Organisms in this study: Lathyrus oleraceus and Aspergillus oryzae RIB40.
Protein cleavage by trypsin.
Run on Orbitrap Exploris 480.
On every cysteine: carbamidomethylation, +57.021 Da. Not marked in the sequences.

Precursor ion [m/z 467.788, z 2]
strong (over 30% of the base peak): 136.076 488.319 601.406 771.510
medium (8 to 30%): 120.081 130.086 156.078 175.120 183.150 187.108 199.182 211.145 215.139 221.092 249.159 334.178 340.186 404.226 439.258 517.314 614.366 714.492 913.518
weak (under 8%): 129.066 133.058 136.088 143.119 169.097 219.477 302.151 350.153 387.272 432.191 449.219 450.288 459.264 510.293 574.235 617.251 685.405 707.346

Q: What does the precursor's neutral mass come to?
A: 933.561 Da. Working: subtract the proton mass 1.00728 from the m/z, then multiply by 2.

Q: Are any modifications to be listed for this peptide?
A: None to report.

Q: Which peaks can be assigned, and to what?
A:
- 136.076: imm Y
- 601.406: y5
- 488.319: y4
- 771.510: y7
- 221.092: b2
- 215.139: internal IT
- 714.492: y6
- 175.120: y1
- 334.178: b3
- 387.272: y3

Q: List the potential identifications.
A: {"YGLITLVR": 0.99}